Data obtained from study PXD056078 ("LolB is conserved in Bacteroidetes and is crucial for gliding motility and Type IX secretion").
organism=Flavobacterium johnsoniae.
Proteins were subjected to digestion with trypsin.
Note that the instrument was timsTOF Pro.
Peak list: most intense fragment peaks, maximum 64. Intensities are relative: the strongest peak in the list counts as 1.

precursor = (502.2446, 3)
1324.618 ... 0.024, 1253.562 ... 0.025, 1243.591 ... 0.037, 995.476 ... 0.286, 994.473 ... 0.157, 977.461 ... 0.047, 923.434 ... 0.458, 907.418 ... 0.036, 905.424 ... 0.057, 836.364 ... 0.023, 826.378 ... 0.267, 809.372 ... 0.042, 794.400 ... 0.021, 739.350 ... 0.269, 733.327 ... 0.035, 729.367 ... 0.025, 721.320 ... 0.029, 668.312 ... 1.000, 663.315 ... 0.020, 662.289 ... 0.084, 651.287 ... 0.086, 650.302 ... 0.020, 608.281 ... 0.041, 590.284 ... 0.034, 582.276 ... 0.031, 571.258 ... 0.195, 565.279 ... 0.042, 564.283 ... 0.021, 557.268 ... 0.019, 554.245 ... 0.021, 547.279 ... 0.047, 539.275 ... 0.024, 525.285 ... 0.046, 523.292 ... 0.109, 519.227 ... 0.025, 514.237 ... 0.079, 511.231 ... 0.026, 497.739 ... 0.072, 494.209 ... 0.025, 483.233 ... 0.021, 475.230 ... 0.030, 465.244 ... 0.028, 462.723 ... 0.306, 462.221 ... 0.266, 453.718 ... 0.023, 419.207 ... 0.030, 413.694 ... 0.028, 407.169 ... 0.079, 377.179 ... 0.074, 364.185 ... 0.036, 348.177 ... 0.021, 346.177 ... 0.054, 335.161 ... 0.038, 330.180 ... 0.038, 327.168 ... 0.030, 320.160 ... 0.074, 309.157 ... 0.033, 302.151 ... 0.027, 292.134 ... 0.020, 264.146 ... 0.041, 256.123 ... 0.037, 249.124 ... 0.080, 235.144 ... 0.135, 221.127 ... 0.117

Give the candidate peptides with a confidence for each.
YVTFAPSAPGHDSR (0.99)

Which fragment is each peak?
668.312 y6; 923.434 y9; 462.723 y9^2 M+1; 739.350 y7; 826.378 y8; 462.221 y9^2; 571.258 y5; 994.473 y10; 235.144 a2; 221.127 internal TF-CO; 651.287 y6-NH3; 249.124 internal TF; 407.169 internal PGHD; 514.237 y4; 320.160 internal TFA; 377.179 y3; 497.739 y10^2; 905.424 y9-H2O; 346.177 b3-H2O; 364.185 b3; 327.168 internal APSA; 413.694 y8^2; 302.151 internal TFA-H2O; 1324.618 y13-NH3; 564.283 b5-H2O; 650.302 y6-H2O